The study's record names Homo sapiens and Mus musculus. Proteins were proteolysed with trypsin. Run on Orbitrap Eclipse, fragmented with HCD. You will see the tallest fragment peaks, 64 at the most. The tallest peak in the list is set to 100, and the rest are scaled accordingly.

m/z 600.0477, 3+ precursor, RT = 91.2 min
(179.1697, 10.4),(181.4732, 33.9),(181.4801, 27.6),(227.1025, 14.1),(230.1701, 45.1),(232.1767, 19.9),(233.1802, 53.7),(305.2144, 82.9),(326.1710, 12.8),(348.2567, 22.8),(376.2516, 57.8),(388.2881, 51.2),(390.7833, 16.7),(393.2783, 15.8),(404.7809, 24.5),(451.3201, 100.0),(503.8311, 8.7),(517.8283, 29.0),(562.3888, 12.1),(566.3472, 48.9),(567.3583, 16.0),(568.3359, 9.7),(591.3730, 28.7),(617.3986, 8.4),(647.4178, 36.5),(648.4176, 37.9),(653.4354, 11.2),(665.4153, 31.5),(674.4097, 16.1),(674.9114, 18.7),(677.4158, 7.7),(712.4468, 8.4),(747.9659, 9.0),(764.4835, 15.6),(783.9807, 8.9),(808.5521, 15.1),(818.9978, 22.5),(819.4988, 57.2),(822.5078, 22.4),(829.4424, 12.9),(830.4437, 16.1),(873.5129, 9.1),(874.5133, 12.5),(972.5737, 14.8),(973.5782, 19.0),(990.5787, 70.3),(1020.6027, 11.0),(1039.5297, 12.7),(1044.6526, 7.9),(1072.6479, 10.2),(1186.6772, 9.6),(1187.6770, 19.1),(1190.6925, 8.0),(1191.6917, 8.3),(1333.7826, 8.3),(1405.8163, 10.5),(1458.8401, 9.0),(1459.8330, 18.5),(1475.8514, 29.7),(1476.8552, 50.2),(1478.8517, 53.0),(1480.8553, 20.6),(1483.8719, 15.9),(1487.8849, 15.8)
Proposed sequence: (+304.21)-AK(+304.21)PEVVDK(+304.21)
Conf.: confident
Chemical formula: C63[13C]21H143N13[15N]6O22; Theoretical neutral mass: 1797.1182 Da; Mass error: +1.7 ppm; Explained intensity: 37%; Bond coverage: 6 of 7; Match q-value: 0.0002; Organism: Mus musculus; Order not shown by the fragments: P3-E4
Peaks accounted for:
- 451.32: y1 +K(+304.21)
- 566.35: y2 +D
- 665.42: y3 +V
- 764.48: y4 +V
- 990.58: y6 +PE
- 376.25: b1 +(+304.21)-A
- 808.55: b2 +K(+304.21)
- 404.78: b2^2
- 517.83: b4^2 +PE
- 567.36: b5^2 +V
- 674.41: b7^2 +VD
- 972.57: y6-H2O
- 348.26: a1
- 326.17: internal-PEV
- 305.21: tag ion
- 674.91: b7^2 iso1